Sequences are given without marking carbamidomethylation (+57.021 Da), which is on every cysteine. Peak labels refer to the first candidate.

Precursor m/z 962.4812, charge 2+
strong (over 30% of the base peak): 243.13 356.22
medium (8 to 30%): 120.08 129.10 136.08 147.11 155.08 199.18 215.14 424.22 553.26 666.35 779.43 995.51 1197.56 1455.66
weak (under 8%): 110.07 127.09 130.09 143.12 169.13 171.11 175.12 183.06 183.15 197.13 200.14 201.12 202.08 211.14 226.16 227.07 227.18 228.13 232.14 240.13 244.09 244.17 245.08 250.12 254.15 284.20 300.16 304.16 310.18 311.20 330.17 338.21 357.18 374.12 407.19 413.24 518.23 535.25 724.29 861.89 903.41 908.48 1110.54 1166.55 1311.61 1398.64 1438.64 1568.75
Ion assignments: y1-18 = 129.10 | y1-17 = 130.09 | Y immonium = 136.08 | internal LG-28 = 143.12 | y1 = 147.11 | internal LG = 171.11 | internal LL-28 = 199.18 | internal SN = 202.08 | a2 = 215.14 | internal LL = 227.18 | b2 = 243.13 | internal EN = 244.09 | internal LLG = 284.20 | y2 = 310.18 | internal SEL = 330.17 | b3-18 = 338.21 | b3 = 356.22 | internal LEN = 357.18 | y3-17 = 407.19 | internal ELLG = 413.24 | y3 = 424.22 | y4-18 = 535.25 | y4 = 553.26 | y5 = 666.35 | y6 = 779.43 | y7 = 908.48 | y8 = 995.51 | y9 = 1110.54 | y10 = 1197.56 | y11 = 1311.61 | y12 = 1398.64 | y13-17 = 1438.64 | y13 = 1455.66 | y14 = 1568.75
Putative IDs:
* LELLGSNSDSELLENYK: 99%
PTMs: none
Calculated mass: 1922.9473 Da
Precursor error: +0.3 ppm
Share of listed intensity explained: 78%

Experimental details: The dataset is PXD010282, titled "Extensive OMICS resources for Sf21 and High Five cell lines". The study covers Spodoptera frugiperda and Trichoplusia ni. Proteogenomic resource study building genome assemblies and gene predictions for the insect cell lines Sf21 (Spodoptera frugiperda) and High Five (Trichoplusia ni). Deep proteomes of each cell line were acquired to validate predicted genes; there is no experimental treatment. Sample details: strain: Sf21; material: cells; extract: tryptic peptides, high pH reversed-phase prefractionated; method: MaxQuant Andromeda peak list, HCD FTMS. Digested with trypsin. These are deconvoluted peaks, so an ion of higher charge, the precursor included, can appear at its 1+ m/z.